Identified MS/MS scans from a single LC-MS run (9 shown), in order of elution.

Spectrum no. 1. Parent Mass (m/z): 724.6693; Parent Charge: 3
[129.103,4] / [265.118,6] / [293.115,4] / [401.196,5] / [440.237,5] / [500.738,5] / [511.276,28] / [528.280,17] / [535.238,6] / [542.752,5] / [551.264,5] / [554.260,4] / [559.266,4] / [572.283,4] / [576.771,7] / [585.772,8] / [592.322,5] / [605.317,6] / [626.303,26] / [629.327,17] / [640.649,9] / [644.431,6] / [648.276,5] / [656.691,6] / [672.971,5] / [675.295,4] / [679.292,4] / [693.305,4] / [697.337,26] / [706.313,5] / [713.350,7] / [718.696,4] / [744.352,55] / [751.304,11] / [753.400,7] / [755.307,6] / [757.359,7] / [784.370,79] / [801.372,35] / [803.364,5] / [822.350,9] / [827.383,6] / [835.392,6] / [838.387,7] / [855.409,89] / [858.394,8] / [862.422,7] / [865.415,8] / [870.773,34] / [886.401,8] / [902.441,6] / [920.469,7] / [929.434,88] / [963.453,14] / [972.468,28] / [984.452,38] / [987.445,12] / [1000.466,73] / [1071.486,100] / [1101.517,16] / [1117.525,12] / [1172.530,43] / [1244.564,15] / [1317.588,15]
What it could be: {"REELTDGQATSEASADAGHAR": 0.99}
Peaks accounted for: b7++ (401.196) | y4+ (440.237) | b9++ (500.738) | y5+ (511.276) | b4+ (528.280) | b10-NH3++ (542.752) | b10++ (551.264) | b11-H2O++ (585.772) | y6+ (626.303) | b5+ (629.327) | y7+ (697.337) | y15-NH3++ (706.313) | b6+ (744.352) | y8+ (784.370) | b7+ (801.372) | y9-NH3+ (838.387) | y9+ (855.409) | b18-H2O++ (886.401) | b8+ (929.434) | y10+ (984.452) | b9+ (1000.466) | y11+ (1071.486) | b10+ (1101.517) | y12+ (1172.530) | b12+ (1317.588)

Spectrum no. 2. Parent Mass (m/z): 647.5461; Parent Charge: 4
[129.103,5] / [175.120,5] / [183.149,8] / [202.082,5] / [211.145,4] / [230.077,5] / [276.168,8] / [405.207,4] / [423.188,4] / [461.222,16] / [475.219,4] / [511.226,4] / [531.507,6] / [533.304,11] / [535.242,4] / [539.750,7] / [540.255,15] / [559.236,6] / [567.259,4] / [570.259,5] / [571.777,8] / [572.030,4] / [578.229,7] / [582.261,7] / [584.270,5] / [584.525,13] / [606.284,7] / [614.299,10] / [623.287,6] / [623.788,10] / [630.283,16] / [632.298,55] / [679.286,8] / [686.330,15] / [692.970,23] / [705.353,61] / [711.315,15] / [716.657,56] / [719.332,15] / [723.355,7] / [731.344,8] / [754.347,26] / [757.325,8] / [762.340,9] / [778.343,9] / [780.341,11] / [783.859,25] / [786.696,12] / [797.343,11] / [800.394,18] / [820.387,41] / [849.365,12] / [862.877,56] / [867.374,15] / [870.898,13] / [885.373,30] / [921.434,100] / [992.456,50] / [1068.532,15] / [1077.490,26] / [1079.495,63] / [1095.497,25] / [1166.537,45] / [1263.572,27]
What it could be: {"NDPLAAGSHSAESSPSSATDGDKETR": 0.99}
Peaks accounted for: y1+ (175.120) | internal PL-CO (183.149) | a2+ (202.082) | internal PL (211.145) | b2+ (230.077) | y2+ (276.168) | y3+ (405.207) | b4-NH3+ (423.188) | y8++ (461.222) | y4+ (533.304) | y10++ (540.255) | internal PSSATD (559.236) | y12-H2O++ (623.287) | y12-NH3++ (623.788) | y12++ (632.298) | y21+++ (692.970) | y6+ (705.353) | b15++ (711.315) | y22+++ (716.657) | y14++ (719.332) | y23+++ (754.347) | y15++ (783.859) | y24+++ (786.696) | y7+ (820.387) | y17++ (862.877) | y8+ (921.434) | y9+ (992.456) | y10+ (1079.495) | y11+ (1166.537) | y12+ (1263.572)

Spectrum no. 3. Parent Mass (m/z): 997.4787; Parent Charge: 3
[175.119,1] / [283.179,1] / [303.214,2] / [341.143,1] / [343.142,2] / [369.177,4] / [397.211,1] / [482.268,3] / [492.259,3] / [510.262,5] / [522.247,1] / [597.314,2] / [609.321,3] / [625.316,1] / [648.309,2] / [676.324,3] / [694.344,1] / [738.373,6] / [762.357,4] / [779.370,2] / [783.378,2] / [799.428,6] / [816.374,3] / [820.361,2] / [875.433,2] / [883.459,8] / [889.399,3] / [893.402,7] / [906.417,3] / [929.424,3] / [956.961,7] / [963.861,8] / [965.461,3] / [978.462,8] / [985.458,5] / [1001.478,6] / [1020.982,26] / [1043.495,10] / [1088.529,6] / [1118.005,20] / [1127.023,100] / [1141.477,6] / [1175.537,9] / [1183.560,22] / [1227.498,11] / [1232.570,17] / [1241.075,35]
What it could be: {"GAAGPGVDLPDALAGSSHNAGSSPVEEEDRK": 0.90}
Peaks accounted for: y2+ (303.214) | internal PGVD (369.177) | a7+ (482.268) | b7-H2O+ (492.259) | b7+ (510.262) | y5+ (676.324) | b9+ (738.373) | y17++ (893.402) | y30+++ (978.462) | y19++ (985.458) | y8+ (1001.478) | y20++ (1020.982) | y9+ (1088.529) | y22-H2O++ (1118.005) | y22++ (1127.023) | y10+ (1175.537) | y23++ (1183.560) | y11+ (1232.570) | y24++ (1241.075)

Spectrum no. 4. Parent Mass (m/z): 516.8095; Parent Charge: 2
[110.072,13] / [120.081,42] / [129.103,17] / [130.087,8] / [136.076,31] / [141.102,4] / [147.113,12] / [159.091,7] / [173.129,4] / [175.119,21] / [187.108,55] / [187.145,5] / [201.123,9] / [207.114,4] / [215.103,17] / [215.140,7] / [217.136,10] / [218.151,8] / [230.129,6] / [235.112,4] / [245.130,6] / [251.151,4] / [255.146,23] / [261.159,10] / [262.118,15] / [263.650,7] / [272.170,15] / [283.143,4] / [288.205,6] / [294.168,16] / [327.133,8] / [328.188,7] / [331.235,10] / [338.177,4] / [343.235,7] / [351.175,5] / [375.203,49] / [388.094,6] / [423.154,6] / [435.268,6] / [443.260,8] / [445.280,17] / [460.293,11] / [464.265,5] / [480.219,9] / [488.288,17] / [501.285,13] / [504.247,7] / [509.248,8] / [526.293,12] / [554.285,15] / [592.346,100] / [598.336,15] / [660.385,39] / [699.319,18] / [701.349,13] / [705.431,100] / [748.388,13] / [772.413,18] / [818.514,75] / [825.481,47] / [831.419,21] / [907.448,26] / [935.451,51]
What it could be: {"DVILFNLAK": 0.99}
Peaks accounted for: imm F (120.081) | y1-H2O+ (129.103) | y1-NH3+ (130.087) | y1+ (147.113) | a2+ (187.108) | y2-NH3+ (201.123) | b2+ (215.103) | y2+ (218.151) | b3+ (328.188) | y3+ (331.235) | internal LFN (375.203) | y4+ (445.280) | internal ILFN (488.288) | y5+ (592.346) | y6+ (705.431) | y7+ (818.514)

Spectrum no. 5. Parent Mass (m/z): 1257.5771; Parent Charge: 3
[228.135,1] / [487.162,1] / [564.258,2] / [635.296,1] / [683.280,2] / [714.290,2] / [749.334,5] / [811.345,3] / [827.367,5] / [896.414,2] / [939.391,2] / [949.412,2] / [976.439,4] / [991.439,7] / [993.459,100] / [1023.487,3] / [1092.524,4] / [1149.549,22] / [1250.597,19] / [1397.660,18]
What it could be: {"LNIPNDC[Carbamidomethyl]PVQQEQTNFQM[Oxidation]AEFTGVPFNATC[Carbamidomethyl]QR": 0.90}
Peaks accounted for: b2+ (228.135) | internal PNDC[Carbamidomethyl] (487.162) | y4+ (564.258) | y5+ (635.296) | internal PNDC[Carbamidomethyl]PV (683.280) | y6+ (749.334) | b7+ (827.367) | y7+ (896.414) | y8-NH3+ (976.439) | y8+ (993.459) | b9+ (1023.487) | y9+ (1092.524) | y10+ (1149.549) | y11+ (1250.597) | y12+ (1397.660)

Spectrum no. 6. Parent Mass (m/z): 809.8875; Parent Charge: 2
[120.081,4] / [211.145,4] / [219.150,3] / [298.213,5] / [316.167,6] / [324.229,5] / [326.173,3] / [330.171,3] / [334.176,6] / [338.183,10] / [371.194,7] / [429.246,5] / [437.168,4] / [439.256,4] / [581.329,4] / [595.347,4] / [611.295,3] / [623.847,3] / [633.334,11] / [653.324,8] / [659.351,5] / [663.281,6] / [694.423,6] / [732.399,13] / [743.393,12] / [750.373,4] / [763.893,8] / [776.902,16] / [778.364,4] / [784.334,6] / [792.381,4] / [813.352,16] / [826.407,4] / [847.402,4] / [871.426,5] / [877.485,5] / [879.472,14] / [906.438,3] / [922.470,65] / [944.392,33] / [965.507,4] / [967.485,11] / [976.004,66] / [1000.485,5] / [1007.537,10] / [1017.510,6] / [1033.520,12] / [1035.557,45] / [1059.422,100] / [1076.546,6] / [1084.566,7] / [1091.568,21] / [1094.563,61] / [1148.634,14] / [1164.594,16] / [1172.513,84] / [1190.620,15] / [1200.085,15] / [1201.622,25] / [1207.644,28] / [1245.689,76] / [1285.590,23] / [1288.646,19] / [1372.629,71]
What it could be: {"VFSLLDMC[Carbamidomethyl]SLDYR": 0.99}
Peaks accounted for: imm F (120.081) | a2+ (219.150) | b3-H2O+ (316.167) | b3+ (334.176) | y2+ (338.183) | b4-H2O+ (429.246) | y5+ (653.324) | y6+ (813.352) | y7+ (944.392) | y8+ (1059.422) | y9+ (1172.513) | y10+ (1285.590) | y11+ (1372.629)
Probable second peptide in the scan: LALLLSQFVGSQSVR (2+, m/z 809.47): b3+ (298.213) | y6+ (633.334) | y7+ (732.399) | y8+ (879.472) | y10+ (1094.563) | y11+ (1207.644)

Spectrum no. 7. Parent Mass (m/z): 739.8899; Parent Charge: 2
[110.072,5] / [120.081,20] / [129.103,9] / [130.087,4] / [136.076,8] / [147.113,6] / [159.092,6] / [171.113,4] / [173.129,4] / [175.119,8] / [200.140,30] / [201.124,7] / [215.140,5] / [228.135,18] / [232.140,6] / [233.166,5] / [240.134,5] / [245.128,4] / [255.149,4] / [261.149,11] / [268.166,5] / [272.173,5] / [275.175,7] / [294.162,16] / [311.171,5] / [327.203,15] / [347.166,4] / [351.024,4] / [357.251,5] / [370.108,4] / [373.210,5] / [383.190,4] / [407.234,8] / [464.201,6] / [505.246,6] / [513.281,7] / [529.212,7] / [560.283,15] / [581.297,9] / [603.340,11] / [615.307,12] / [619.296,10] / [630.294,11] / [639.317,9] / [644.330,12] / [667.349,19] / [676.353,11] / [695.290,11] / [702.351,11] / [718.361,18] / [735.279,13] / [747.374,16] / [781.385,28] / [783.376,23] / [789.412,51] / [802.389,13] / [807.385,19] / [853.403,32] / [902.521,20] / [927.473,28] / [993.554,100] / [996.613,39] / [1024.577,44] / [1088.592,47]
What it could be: {"NIVWIADM[Oxidation]ILM[Oxidation]K": 0.98}
Peaks accounted for: y1-H2O+ (129.103) | y1-NH3+ (130.087) | y1+ (147.113) | imm W (159.092) | a2+ (200.140) | b2+ (228.135) | b3+ (327.203) | y3+ (407.234) | b4+ (513.281) | y5+ (667.349)

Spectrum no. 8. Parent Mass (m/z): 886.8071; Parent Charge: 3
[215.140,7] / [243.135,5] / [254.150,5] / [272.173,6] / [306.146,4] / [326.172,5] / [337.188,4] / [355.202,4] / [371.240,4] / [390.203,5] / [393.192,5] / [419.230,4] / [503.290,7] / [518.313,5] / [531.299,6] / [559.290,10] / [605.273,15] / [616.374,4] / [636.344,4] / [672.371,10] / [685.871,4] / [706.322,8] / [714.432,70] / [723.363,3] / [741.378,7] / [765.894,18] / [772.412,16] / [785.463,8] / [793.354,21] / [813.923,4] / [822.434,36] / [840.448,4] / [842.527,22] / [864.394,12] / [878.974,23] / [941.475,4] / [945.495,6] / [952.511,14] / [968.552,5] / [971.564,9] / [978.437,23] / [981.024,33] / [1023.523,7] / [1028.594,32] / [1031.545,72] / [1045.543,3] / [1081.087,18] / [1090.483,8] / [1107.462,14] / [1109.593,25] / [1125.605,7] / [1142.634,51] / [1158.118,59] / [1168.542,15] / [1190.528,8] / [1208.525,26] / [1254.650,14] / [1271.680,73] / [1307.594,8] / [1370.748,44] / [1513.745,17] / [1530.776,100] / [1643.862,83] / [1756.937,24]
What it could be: {"ELTPGVTGFILC[Carbamidomethyl]VENGEKPVFVPR": 0.99}
Peaks accounted for: a2+ (215.140) | b2+ (243.135) | internal PGV (254.150) | y2+ (272.173) | internal TGF (306.146) | b3-H2O+ (326.172) | internal EKP-H2O (337.188) | internal EKP (355.202) | y3+ (371.240) | internal TGFI (419.230) | y4+ (518.313) | internal PGVTGF (559.290) | y11++ (636.344) | y12++ (685.871) | y6+ (714.432) | y13++ (765.894) | y21+++ (772.412) | y14-NH3++ (813.923) | y14++ (822.434) | y7+ (842.527) | y15++ (878.974) | y16++ (952.511) | y8+ (971.564) | y17++ (981.024) | y9+ (1028.594) | y18++ (1031.545) | y19++ (1081.087) | y20++ (1109.593) | y10-NH3+ (1125.605) | y10+ (1142.634) | y21++ (1158.118) | y11-NH3+ (1254.650) | y11+ (1271.680) | y12+ (1370.748) | y13-NH3+ (1513.745) | y13+ (1530.776) | y14+ (1643.862) | y15+ (1756.937)

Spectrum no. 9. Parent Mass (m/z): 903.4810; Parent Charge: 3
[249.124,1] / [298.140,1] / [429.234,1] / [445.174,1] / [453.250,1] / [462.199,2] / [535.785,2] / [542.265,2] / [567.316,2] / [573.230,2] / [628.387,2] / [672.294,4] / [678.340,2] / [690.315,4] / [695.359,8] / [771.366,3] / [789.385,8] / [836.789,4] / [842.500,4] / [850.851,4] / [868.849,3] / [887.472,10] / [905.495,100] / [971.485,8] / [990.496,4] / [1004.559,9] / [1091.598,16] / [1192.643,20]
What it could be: {"EFADQVVVTVLDSLTSVPLSSSLSSK": 0.90}
Peaks accounted for: a2+ (249.124) | internal TVLD (429.234) | b4-H2O+ (445.174) | y9++ (453.250) | internal FADQ (462.199) | b5-H2O+ (573.230) | b6-H2O+ (672.294) | y7-NH3+ (678.340) | b6+ (690.315) | y7+ (695.359) | b7-H2O+ (771.366) | b7+ (789.385) | y9-H2O+ (887.472) | y9+ (905.495) | b9-H2O+ (971.485) | y10+ (1004.559) | y11+ (1091.598) | y12+ (1192.643)

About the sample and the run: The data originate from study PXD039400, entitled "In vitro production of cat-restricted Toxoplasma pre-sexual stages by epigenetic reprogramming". Species listed for the study: Homo sapiens and Toxoplasma gondii RH. Protease for the digest: trypsin. The peptides were measured on Q Exactive HF.